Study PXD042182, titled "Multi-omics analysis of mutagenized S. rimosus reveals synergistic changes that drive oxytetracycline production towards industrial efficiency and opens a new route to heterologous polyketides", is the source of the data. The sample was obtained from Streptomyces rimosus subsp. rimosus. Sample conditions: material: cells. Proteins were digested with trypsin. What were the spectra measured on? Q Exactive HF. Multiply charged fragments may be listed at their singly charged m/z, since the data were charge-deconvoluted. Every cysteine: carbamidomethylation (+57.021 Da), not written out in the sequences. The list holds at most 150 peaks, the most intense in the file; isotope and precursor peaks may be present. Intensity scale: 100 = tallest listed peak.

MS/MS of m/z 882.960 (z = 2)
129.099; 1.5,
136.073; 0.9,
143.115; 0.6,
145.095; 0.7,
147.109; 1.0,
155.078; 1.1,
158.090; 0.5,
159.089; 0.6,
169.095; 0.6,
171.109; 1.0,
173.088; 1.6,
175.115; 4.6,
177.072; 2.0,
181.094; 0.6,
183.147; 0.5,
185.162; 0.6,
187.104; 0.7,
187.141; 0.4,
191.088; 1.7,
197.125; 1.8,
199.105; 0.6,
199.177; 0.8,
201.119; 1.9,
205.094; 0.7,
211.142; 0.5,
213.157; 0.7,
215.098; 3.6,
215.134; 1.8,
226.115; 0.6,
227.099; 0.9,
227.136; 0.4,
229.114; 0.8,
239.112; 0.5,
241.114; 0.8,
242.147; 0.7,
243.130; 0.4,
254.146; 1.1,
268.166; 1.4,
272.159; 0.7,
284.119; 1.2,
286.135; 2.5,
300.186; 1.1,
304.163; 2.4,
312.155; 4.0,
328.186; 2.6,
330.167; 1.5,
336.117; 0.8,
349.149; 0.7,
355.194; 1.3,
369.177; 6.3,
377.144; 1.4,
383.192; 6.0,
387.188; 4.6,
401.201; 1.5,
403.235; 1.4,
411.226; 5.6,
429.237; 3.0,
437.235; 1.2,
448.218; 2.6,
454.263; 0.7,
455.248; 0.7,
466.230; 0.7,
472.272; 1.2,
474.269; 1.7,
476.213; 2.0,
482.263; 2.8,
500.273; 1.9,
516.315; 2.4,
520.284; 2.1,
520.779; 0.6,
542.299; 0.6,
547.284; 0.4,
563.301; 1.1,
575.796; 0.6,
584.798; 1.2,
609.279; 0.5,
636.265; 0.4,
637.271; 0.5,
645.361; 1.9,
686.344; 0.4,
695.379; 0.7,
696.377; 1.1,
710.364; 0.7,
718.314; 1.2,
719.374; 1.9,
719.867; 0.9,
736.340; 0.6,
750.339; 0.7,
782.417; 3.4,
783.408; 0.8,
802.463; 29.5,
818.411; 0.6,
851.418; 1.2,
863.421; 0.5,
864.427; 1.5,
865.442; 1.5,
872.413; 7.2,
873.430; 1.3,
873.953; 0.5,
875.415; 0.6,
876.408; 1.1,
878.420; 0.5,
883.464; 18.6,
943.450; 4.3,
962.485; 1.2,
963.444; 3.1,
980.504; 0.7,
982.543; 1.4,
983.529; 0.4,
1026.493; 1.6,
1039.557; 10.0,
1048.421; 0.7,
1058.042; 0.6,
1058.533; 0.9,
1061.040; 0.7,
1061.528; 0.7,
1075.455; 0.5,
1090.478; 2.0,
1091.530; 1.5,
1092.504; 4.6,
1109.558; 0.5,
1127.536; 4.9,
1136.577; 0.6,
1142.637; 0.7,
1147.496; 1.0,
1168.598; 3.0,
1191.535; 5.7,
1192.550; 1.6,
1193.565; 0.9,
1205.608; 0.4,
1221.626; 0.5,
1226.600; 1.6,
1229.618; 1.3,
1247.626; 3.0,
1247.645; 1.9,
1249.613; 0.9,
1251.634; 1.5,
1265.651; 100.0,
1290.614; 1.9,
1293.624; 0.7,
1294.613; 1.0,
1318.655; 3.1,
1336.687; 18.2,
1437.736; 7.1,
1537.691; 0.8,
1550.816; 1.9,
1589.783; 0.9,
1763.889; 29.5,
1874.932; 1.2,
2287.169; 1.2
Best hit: VDITAPEGVTHELVER (prob. 99%)
Modified residues: none
Calculated monoisotopic mass: 1763.9054 Da
Intensity explained: 47%
Bond coverage: 12 of 15
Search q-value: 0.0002
Source protein: FeS cluster assembly protein SufD (sufD, A0ABY3Z9H1)
Protein positions: 75-90
Observed mass: 1763.905 Da
Residues whose order the peaks leave open: V1-D2, V9-T10, E15-R16
Assigned peaks: 158.090 -> y1-NH3, 300.186 -> a3, 304.163 -> y2, 312.155 -> internal DIT-H2O, 328.186 -> b3, 330.167 -> internal DIT, 383.192 -> internal PEGV, 387.188 -> internal EGVT, 401.201 -> internal DITA, 403.235 -> y3, 411.226 -> b4-H2O, 429.237 -> b4, 482.263 -> b5-H2O, 500.273 -> b5, 516.315 -> y4, 520.284 -> y9 2+, 575.796 -> y10-H2O 2+, 584.798 -> y10 2+, 645.361 -> y5, 710.364 -> y13-H2O 2+, 719.374 -> y13 2+, 782.417 -> y6, 865.442 -> y7-H2O, 873.953 -> precursor-H2O 2+, 982.543 -> y8, 1039.557 -> y9, 1168.598 -> y10, 1247.645 -> y11-H2O, 1249.613 -> b12, 1265.651 -> y11, 1318.655 -> y12-H2O, 1336.687 -> y12, 1437.736 -> y13, 1550.816 -> y14